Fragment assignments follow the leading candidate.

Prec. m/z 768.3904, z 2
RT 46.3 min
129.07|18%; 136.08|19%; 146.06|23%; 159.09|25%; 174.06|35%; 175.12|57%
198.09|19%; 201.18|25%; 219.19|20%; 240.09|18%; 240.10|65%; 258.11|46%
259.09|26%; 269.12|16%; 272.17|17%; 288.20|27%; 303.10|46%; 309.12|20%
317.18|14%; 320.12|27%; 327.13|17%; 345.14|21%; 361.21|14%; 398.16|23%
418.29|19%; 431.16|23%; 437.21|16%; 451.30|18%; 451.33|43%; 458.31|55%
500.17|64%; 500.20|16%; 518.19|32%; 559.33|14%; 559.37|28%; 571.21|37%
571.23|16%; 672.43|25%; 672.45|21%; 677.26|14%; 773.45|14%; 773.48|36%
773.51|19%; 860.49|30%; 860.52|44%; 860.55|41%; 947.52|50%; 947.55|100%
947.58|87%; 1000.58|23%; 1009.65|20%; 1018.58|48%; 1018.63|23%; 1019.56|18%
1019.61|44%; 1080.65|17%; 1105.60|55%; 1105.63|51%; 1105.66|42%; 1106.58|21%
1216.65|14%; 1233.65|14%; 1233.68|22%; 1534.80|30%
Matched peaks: y1 +R (175.12); y2 +L (288.20); y4 +GL (458.31); y6 +LT (672.43); y7 +T (773.48); y8 +S (860.52); y9 +S (947.55); y10 +A (1018.58); y11 +S (1105.63); y12 +Q (1233.68); b1 +[+42.0106]-M (174.06); b2 +E (303.10); b3 +Q (431.16); b4 +S (518.19); y10-H2O (1000.58); y12-NH3 (1216.65); b4-H2O (500.17); b5-H2O (571.21); a1 (146.06)
Leading candidate: [+42.0106]-MEQSASSTLTGLLR
Estimated confidence: confident, 99%
Formula: C63H110N18O24S; Explained intensity: 39%; Neutral mass: 1534.766 Da; Order taken from the database: L9-T10, G11-L12

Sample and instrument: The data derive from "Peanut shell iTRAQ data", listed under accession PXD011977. Sample from Arachis hypogaea. Experimental condition: run type: fraction series; material: shell; extract: high-pH reversed-phase peptide fraction; itraq channels: mixed treatment conditions. Protease for the digest: trypsin. The data come from TripleTOF 5600.